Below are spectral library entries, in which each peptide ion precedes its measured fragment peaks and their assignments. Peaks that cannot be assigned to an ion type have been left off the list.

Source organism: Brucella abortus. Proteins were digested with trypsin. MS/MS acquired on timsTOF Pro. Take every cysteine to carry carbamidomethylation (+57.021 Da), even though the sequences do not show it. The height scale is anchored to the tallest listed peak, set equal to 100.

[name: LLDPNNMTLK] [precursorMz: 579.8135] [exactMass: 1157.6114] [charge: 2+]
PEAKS
260.194|5 (y(2))
342.202|26 (b(3))
466.730|9 (y(8)^2)
720.372|23 (y(6))
799.413|6 (y(7)-18)
817.428|100 (y(7))
932.451|92 (y(8))
//
ID confidence: firm

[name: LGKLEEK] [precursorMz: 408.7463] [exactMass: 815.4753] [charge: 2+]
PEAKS
258.144|7 (y(2)-18)
276.156|22 (y(2))
281.197|10 (b(3)-18)
299.209|7 (b(3))
371.229|4 (int KLE)
372.176|7 (int LEE)
387.186|38 (y(3)-18)
394.284|6 (b(4)-18)
399.743|3 (p-18^2)
400.239|3 (p-17^2)
405.195|24 (y(3))
412.294|6 (b(4))
428.250|21 (int GKLE)
500.272|3 (y(4)-18)
518.282|79 (y(4))
646.380|21 (y(5))
685.391|19 (y(6)-18)
686.370|5 (y(6)-17)
703.398|100 (y(6))
//
ID confidence: firm

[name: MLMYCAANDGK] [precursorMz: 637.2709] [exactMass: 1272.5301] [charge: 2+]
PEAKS
245.133|18 (b(2))
301.149|15 (y(3)-18)
319.163|22 (y(3))
504.246|19 (y(5))
506.692|16 (y(9)-17^2)
735.309|66 (y(7))
898.370|25 (y(8))
899.377|25 (y(8) 13C)
1029.403|100 (y(9))
//
ID confidence: firm